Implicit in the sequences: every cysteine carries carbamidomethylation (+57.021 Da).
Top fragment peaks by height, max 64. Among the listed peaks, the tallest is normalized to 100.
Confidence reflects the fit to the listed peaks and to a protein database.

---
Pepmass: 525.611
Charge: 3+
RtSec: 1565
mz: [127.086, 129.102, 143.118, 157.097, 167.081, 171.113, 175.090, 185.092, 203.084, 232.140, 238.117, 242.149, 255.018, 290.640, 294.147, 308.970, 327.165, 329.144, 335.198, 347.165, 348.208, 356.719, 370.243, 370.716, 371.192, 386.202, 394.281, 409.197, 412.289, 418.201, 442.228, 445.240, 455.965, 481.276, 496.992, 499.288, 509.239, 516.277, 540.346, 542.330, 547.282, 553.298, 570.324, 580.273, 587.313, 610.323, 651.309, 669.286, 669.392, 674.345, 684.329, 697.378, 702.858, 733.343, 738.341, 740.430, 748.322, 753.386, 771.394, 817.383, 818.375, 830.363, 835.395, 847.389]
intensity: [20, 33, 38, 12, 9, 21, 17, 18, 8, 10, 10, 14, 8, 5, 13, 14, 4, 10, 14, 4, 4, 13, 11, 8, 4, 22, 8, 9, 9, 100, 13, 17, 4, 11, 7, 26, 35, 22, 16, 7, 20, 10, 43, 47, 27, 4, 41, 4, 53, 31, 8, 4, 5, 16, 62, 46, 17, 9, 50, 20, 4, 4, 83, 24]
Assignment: AVKLQEAPSAASQM(ox)K [0.99]
Monoisotopic mass: 1573.8134 Da | Intensity explained: 76% | Cleavages seen: 10 of 14 | Protein match: Protein PRRC2B (PRRC2B, Q5JSZ5) | Protein positions: 2198-2212 | Neutral mass: 1573.811 Da
Fragment assignments: 418.201 = y8^2; 835.395 = y8; 738.341 = y7; 669.392 = b6; 771.394 = y8-CH4SO; 580.273 = y5; 740.430 = b7; 651.309 = y6; 143.118 = a2; 509.239 = y4; 129.102 = y1-H2O; 674.345 = y7-CH4SO; 587.313 = y6-CH4SO; 499.288 = internal KLQE; 386.202 = y8-CH4SO^2; 516.277 = y5-CH4SO; 171.113 = b2; 817.383 = y8-H2O; 185.092 = internal PS; 445.240 = y4-CH4SO; 540.346 = b5; 242.149 = internal LQ; 335.198 = b6^2; 294.147 = y2; 442.228 = internal LQEA; 157.097 = internal PS-CO; 370.243 = internal KLQ; 329.144 = internal QEA; 167.081 = internal PS-H2O; 409.197 = y8-H2O^2; 412.289 = b4; 370.716 = b7^2; 394.281 = b4-H2O; 702.858 = y13^2; 290.640 = y5^2; 371.192 = internal LQE; 327.165 = internal APSA; 818.375 = y8-NH3

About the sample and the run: Sample source (organism): Homo sapiens. The data were collected using HCD fragmentation.